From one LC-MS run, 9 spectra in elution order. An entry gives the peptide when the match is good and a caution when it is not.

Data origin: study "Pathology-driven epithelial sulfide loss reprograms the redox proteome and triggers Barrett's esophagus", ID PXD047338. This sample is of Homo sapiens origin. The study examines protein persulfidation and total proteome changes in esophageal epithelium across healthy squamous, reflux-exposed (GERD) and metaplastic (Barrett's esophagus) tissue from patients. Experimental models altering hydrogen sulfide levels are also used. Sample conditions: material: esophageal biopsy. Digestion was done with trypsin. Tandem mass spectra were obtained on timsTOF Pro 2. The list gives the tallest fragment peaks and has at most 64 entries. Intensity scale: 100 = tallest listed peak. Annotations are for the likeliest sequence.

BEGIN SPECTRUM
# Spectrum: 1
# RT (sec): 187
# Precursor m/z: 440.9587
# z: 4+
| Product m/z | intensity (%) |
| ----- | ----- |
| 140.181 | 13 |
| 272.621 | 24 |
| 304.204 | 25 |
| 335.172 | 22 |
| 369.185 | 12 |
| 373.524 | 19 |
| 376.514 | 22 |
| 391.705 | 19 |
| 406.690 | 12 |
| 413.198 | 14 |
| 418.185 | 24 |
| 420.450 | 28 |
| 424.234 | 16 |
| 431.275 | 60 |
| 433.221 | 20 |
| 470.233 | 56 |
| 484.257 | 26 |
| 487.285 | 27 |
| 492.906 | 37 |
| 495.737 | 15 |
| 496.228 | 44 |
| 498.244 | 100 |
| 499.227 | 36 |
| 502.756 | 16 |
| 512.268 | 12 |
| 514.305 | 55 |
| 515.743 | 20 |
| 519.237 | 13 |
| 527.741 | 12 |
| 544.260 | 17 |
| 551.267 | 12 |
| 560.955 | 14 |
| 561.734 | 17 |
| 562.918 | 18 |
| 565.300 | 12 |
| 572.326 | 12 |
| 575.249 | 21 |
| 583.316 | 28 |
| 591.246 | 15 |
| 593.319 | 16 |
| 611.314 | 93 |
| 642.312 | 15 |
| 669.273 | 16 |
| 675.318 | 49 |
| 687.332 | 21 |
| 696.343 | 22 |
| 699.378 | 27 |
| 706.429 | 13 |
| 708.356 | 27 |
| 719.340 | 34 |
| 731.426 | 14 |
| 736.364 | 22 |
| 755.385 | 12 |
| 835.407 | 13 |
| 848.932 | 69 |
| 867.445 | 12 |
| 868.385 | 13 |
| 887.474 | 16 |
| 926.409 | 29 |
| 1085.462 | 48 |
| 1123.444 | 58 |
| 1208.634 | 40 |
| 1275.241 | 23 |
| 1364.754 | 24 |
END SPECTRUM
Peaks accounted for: {"611.31": "b5-CH4SO", "431.28": "y3", "675.32": "b5", "926.41": "b7", "835.41": "y6", "519.24": "b8-NH3 2+", "527.74": "b8 2+", "406.69": "b6 2+"}
Best match: RM[Oxidation]EELHNQEM[Oxidation]QKR
Probability: 90%
Could also be: none found
Elemental formula: C69H117N25O25S2 | Bond coverage: 5 of 12

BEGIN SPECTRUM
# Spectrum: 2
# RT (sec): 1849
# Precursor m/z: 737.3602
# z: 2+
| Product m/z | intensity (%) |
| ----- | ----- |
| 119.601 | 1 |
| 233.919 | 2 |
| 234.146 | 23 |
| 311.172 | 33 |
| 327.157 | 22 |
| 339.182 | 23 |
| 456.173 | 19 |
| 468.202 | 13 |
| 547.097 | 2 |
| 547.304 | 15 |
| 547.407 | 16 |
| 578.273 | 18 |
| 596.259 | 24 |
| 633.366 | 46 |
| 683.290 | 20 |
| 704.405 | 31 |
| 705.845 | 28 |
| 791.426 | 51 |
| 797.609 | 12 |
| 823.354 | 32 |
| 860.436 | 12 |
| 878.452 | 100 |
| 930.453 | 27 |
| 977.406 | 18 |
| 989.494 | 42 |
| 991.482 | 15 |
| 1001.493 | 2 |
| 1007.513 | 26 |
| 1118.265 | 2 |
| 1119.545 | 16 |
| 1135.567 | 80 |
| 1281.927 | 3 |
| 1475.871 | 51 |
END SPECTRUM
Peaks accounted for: {"878.45": "y9", "1135.57": "y11", "791.43": "y8", "633.37": "y6", "989.49": "y10-NH3", "311.17": "a3", "823.35": "b8-H2O", "704.41": "y7", "596.26": "b5", "683.29": "b6", "468.20": "b4", "860.44": "y9-H2O"}
Best match: [Gln->pyro-Glu]-QQVEQSSASQTGIK
Probability: 90%
Could also be: none found
Elemental formula: C60H100N18O25 | Bond coverage: 6 of 13

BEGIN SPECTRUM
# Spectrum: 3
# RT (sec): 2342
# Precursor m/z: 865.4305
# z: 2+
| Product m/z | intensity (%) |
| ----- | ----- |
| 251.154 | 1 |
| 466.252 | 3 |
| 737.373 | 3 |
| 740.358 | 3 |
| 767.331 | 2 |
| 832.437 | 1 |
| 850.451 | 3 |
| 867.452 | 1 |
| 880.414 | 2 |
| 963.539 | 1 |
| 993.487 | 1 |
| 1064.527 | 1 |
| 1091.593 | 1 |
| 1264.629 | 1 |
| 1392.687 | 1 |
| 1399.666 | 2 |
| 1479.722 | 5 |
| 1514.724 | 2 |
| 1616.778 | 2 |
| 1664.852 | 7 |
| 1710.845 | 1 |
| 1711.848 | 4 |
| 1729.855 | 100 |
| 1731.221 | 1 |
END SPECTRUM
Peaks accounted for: {"1729.86": "parent", "1479.72": "y14", "850.45": "y8", "466.25": "y4", "737.37": "y7", "740.36": "y14 2+", "1616.78": "y15", "880.41": "b8", "767.33": "b7", "1264.63": "b12", "832.44": "y8-H2O", "963.54": "y9", "1091.59": "y10", "1064.53": "b10", "251.15": "b2", "1392.69": "y13", "993.49": "b9"}
Best match: LHSEGDQLLAAEHPGR
Probability: 99%
Could also be: none found
Elemental formula: C73H116N24O25 | Bond coverage: 9 of 15

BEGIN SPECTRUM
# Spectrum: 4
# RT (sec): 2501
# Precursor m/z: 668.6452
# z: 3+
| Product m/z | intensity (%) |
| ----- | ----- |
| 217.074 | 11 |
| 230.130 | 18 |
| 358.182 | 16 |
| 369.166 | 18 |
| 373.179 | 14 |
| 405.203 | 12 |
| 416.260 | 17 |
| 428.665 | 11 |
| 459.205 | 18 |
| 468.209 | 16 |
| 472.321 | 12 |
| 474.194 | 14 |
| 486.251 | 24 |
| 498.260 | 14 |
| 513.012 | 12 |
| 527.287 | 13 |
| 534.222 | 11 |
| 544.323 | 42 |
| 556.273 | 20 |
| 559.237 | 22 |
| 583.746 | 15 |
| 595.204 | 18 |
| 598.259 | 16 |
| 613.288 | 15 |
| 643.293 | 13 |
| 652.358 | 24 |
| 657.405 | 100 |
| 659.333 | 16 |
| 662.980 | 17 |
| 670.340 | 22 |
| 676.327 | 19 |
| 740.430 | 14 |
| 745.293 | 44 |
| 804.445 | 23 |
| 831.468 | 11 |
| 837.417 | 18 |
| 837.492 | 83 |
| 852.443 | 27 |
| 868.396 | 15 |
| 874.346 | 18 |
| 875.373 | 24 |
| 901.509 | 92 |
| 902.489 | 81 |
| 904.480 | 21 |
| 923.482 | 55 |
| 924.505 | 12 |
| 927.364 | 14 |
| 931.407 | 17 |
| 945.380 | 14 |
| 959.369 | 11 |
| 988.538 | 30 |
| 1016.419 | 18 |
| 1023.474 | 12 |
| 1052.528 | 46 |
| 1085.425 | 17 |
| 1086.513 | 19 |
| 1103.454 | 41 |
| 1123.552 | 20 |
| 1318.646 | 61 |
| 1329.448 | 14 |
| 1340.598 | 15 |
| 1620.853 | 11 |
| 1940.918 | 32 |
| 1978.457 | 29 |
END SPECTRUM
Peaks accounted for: {"657.41": "y5", "901.51": "y7", "837.49": "y7-CH4SO", "745.29": "b7", "544.32": "y4", "1103.45": "b11", "988.54": "y8", "486.25": "y8-NH3 2+", "804.45": "y6", "559.24": "b5", "874.35": "b8", "1016.42": "b10", "1085.43": "b11-H2O", "662.98": "parent-NH3 3+", "416.26": "y3", "358.18": "int. PM[Oxidation]L", "927.36": "b9-H2O", "945.38": "b9", "527.29": "y4-NH3", "428.67": "b8-H2O 2+"}
Best match: GKEDEGEEAASPM[Oxidation]LQIQR
Probability: 99%
Could also be: none found
Elemental formula: C81H134N24O33S | Bond coverage: 10 of 17

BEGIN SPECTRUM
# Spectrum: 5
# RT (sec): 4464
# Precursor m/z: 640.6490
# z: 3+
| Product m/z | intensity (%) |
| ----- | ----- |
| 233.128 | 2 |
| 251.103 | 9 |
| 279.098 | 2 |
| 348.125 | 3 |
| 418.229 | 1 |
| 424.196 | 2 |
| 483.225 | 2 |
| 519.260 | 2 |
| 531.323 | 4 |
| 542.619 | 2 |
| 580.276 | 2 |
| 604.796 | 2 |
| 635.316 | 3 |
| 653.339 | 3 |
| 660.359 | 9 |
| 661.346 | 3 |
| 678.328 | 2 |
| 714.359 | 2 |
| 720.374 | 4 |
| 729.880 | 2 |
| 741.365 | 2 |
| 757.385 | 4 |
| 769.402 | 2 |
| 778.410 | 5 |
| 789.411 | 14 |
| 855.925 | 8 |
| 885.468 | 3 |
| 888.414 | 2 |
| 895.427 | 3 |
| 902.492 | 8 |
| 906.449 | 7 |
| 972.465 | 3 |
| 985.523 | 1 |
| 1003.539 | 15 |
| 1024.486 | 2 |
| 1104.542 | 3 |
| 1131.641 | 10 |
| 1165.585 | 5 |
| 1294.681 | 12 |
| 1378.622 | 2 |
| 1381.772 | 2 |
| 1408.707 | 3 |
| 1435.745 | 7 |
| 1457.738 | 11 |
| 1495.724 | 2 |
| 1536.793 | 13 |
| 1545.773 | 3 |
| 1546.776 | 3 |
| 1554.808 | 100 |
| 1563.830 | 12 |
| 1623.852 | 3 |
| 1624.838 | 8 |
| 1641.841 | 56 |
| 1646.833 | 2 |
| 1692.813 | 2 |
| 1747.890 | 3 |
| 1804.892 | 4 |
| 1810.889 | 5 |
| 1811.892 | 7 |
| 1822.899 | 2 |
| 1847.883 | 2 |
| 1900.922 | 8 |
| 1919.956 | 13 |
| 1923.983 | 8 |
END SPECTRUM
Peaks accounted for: {"1554.81": "y12", "1641.84": "y13", "1003.54": "y8", "789.41": "y6", "1536.79": "y12-H2O", "1294.68": "y10", "1457.74": "y11", "1131.64": "y9", "251.10": "a2", "660.36": "y5", "1624.84": "y13-NH3", "902.49": "y7", "531.32": "y4", "720.37": "y11-H2O 2+", "1804.89": "y14", "1623.85": "y13-H2O", "348.13": "b3-H2O", "885.47": "y7-NH3", "279.10": "b2", "769.40": "y12-NH3 2+", "985.52": "y8-H2O"}
Best match: DYSPYYKTIEELRDK
Probability: 99%
Could also be: none found
Elemental formula: C87H130N20O29 | Bond coverage: 11 of 14

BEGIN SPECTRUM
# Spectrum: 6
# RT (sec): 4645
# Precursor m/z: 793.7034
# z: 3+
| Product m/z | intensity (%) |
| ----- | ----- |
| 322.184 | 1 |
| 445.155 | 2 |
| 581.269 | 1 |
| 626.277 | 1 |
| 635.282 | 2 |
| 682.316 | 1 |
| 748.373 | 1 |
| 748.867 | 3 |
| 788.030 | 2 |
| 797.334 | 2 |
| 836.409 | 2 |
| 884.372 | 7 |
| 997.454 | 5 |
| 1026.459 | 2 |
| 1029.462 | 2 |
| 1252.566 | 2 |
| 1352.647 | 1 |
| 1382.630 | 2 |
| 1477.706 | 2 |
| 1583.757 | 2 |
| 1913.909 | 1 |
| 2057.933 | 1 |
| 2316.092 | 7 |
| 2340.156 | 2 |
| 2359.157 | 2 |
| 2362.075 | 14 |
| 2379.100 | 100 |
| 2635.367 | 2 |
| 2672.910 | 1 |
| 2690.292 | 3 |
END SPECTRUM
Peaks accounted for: {"2379.10": "parent", "884.37": "y8", "997.45": "y9", "1477.71": "b12-H2O", "1029.46": "b18 2+", "788.03": "parent-NH3 3+", "1382.63": "b11", "1026.46": "b8", "797.33": "y7", "635.28": "b10 2+", "682.32": "y6", "322.18": "y2", "626.28": "b10-H2O 2+", "2057.93": "b18", "748.37": "b12 2+", "581.27": "y5"}
Best match: EM[Oxidation]YKTDLEKDIISDTSGDFR
Probability: 90%
Could also be: none found
Elemental formula: C101H159N25O39S | Bond coverage: 8 of 19

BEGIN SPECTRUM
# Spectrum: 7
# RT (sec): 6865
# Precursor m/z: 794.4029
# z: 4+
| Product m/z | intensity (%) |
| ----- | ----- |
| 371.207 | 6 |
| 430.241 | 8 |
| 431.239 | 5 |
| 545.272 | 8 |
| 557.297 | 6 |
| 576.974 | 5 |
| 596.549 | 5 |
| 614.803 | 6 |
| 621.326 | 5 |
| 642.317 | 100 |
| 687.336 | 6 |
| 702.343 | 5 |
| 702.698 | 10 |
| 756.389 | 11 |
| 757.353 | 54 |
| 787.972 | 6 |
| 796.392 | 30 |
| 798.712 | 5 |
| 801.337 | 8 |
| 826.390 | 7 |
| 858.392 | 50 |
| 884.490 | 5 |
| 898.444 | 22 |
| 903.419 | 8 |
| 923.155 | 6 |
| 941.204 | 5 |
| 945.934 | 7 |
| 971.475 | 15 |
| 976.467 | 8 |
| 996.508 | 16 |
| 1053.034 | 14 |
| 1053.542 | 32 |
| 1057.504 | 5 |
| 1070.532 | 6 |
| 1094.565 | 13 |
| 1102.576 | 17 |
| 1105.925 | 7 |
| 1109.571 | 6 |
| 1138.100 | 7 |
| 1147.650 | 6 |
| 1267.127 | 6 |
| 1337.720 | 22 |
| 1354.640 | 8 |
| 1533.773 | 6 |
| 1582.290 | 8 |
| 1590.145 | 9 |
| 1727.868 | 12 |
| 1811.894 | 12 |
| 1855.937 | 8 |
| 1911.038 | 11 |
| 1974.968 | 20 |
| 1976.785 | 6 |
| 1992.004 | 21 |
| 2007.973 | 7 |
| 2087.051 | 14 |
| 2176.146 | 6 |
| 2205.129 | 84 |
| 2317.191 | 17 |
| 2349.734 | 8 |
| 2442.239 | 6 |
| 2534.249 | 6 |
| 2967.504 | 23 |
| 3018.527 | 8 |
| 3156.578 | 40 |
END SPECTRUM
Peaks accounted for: {"642.32": "y6", "757.35": "y7", "858.39": "y8", "1053.54": "y10-NH3", "1992.00": "b18", "1974.97": "b18-NH3", "2317.19": "b21", "1102.58": "b20 2+", "996.51": "b18 2+", "971.48": "y9", "2087.05": "b19-H2O", "1053.03": "b19 2+", "1727.87": "b16", "756.39": "b7", "430.24": "y4", "545.27": "y5", "1070.53": "y10", "1267.13": "b23 2+", "1057.50": "b9"}
Best match: NRPTSISWDGLDSGKLYTLVLTDPDAPSR
Probability: 90%
Could also be: none found
Elemental formula: C139H220N38O47 | Bond coverage: 11 of 28

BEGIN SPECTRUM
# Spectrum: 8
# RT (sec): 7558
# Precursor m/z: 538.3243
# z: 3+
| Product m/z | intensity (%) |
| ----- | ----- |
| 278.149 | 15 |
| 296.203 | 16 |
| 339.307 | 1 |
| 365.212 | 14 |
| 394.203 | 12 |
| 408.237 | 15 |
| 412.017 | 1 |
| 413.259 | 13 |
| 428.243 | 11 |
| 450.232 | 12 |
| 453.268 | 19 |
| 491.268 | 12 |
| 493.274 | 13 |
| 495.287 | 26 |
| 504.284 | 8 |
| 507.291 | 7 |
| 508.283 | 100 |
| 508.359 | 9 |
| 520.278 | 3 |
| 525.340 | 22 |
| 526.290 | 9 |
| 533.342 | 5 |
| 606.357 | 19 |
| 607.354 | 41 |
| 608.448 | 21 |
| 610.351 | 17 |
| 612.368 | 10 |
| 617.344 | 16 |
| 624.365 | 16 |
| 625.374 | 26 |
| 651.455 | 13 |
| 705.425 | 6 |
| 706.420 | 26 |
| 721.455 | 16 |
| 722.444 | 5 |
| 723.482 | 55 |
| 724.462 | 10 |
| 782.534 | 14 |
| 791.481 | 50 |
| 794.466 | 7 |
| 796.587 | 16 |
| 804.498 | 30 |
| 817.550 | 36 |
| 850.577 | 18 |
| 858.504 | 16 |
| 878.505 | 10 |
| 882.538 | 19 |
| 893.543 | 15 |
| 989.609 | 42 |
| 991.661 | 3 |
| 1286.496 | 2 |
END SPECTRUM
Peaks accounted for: {"508.28": "y4", "791.48": "y7", "989.61": "y9", "607.35": "y5", "804.50": "b8-H2O", "706.42": "b7-NH3", "606.36": "b6-H2O", "624.37": "b6", "893.54": "b9", "491.27": "y4-NH3", "507.29": "b5-H2O", "705.43": "b7-H2O"}
Best match: ISQPVVVVAIVGLYR
Probability: 90%
Could also be: none found
Elemental formula: C76H129N19O19 | Bond coverage: 5 of 14

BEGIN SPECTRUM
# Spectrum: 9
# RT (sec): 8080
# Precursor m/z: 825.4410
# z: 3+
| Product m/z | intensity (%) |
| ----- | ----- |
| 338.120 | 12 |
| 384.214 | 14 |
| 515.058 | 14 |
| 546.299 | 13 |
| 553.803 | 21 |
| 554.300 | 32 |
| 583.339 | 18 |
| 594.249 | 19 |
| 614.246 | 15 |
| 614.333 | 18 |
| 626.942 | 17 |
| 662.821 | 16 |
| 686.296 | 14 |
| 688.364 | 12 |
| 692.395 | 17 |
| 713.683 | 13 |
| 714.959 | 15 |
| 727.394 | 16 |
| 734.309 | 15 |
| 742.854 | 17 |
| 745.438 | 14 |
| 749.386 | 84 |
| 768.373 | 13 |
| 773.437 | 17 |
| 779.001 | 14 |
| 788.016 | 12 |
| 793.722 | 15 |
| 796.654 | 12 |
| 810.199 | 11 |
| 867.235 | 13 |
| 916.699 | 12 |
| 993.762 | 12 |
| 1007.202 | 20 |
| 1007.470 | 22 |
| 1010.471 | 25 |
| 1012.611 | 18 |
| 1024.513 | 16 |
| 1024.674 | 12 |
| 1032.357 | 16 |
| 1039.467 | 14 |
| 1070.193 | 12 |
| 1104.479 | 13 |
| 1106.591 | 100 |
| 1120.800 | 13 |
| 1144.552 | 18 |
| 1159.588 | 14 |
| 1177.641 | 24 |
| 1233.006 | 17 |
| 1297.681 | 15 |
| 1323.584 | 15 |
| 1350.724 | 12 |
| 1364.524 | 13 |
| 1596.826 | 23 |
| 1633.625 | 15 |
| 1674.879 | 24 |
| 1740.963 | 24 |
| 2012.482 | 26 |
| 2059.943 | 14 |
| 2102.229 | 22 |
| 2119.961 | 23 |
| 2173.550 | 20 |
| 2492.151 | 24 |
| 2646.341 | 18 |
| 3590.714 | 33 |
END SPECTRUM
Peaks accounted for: {"1106.59": "y9", "749.39": "y6", "1177.64": "y10", "553.80": "y9 2+", "583.34": "b6", "1297.68": "b14", "1350.72": "b15-H2O"}
Best match: ATTPVIM[Oxidation]VGPGTGVAPFIGFIQER
Probability: 60%
Could also be: none found